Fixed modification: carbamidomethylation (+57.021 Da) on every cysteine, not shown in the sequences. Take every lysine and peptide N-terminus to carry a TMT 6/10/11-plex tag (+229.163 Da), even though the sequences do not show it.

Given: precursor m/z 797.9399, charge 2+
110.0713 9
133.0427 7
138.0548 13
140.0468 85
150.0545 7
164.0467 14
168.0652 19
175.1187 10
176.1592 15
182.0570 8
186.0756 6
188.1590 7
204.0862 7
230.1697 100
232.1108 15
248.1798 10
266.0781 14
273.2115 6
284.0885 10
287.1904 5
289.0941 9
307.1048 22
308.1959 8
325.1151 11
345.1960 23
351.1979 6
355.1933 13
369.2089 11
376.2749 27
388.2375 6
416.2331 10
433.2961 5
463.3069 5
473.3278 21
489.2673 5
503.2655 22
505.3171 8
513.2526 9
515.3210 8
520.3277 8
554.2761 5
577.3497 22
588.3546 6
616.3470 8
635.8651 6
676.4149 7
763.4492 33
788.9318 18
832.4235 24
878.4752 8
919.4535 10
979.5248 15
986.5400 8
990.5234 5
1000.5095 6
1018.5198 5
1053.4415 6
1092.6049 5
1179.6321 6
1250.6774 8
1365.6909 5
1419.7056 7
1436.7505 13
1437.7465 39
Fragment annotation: y1 +K 376.2749, y2 +S 463.3069, y3 +G 520.3277, y4 +G 577.3497, y5 +V 676.4149, y6 +S 763.4492, y7 +D 878.4752, y8 +T 979.5248, y9 +I 1092.6049, y10 +S 1179.6321, y11 +A 1250.6774, b1 +D 345.1960, b2 +A 416.2331, b3 +S 503.2655, b4 +I 616.3470, b6 +TD 832.4235, b7 +S 919.4535, b8 +V 1018.5198, b8-H2O 1000.5095, a2 388.2375, a4 588.3546, a8 990.5234, precursor-H2O++ 788.9318, cleaved tag 230.1697
ID: DASITDSVGGSK
Confidence: 0.99
Monoisotopic mass: 1593.8616 Da; Explained intensity: 44%; Cleavages seen: 11 of 11; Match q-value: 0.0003; Protein: CARD domain-containing protein (NEMVEDRAFT_v1g160179, A7RLM8); Position in protein: 254-265; Observed mass: 1593.865 Da; Order not shown by the fragments: none

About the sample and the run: The specimen is from Nematostella vectensis. Sample details: material: decellularized mesoglea (extracellular matrix). Peptides were generated by digestion with trypsin. The data come from Q Exactive.